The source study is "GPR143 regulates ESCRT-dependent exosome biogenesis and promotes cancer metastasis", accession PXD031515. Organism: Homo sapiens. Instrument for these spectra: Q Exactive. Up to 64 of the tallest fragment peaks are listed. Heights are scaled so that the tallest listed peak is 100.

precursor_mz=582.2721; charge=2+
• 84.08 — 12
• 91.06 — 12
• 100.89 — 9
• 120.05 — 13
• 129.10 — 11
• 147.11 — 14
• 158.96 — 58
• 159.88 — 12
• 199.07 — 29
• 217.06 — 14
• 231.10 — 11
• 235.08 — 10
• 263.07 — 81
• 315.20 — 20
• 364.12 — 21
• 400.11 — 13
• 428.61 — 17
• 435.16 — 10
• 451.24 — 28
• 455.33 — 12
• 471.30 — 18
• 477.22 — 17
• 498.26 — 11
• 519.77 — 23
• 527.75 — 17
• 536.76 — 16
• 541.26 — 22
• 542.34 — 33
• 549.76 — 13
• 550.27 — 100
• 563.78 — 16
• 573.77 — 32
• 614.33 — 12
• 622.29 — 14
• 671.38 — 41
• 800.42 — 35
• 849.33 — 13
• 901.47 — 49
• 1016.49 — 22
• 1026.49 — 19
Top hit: M[+15.9949]DTEEARPAK
Confidence in the match: 0.99
Chemical formula: C46H78N14O19S; Theoretical neutral mass: 1162.5288 Da; Cleavages seen: 8 of 9; Precursor neutral mass: 1162.530 Da
Peak identities:
550.27 → prec-CH4SO++
263.07 → b_2
901.47 → y_8
671.38 → y_6
800.42 → y_7
542.34 → y_5
199.07 → b_2-CH4SO
451.24 → y_8++
1016.49 → y_9
364.12 → b_3
315.20 → y_3
471.30 → y_4
147.11 → y_1
849.33 → b_7
120.05 → a_1
84.08 → imm. K-NH3
231.10 → int TE
129.10 → y_1-H2O
235.08 → a_2